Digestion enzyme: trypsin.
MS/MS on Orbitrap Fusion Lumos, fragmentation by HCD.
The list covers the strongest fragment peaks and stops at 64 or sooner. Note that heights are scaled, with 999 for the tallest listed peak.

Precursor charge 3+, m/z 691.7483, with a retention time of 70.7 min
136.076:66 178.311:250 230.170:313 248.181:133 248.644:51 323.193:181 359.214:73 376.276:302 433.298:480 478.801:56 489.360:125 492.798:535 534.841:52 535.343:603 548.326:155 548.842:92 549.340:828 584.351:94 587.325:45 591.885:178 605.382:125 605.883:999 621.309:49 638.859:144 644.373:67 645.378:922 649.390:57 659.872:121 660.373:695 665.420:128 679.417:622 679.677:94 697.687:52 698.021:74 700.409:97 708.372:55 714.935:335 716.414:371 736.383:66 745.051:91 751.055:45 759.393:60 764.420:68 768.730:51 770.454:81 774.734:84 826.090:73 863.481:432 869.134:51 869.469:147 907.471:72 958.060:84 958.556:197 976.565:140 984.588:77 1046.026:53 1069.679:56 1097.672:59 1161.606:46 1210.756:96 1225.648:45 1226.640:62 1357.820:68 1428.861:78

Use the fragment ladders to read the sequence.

The neutral mass is 2072.223 Da for the 3+ precursor at m/z 691.7483.

Starting from water plus a proton (19.018), the y series reads from the C-terminus:
y1 376.276: +357.258 = K(+229.16)
y2 433.298: +57.022 = G
y3 548.326: +115.028 = D
y4 645.378: +97.052 = P
y5 716.414: +71.036 = A
y6 863.481: +147.067 = F
y7 976.565: +113.084 = L/I
Mass difference, last y ion to MH+: 1096.67 = a gap that this step does not resolve

b ladder, starting at 1.007 for a proton, read from the N-terminus:
b1 359.214: +358.207 = E with the terminal +229.16
b ion 984.588: +625.374 = a gap that this step does not resolve
b ion 1097.672: +113.084 = L/I
b ion 1210.756: +113.084 = L/I
b ion 1357.820: +147.064 = F
b ion 1428.861: +71.041 = A

These singly charged ions give only part of the sequence: (tmt)-E<gap 625.374>LLFAPDGK(tmt). L stands for leucine or isoleucine, which have the same mass.

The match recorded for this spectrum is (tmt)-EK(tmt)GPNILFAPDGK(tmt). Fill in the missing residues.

Gap 625.374 -> K(tmt)GPN (625.375)
Total: 2072.224 Da calculated, 2072.223 Da from the precursor.

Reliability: confident, 99%
Peak assignments: 605.883 = b7²⁺, 645.378 = y4, 549.340 = b6²⁺, 679.417 = b8²⁺, 492.798 = b5²⁺, 433.298 = y2, 863.481 = y6, 716.414 = y5, 714.935 = b9²⁺, 230.170 = tag ion, 376.276 = y1, 958.556 = y7-H2O, 323.193 = y4²⁺, 548.326 = y3, 976.565 = y7, 1210.756 = b7, 1428.861 = b9, 984.588 = b5, 359.214 = b1, 1357.820 = b8, 1097.672 = b6, 1069.679 = a6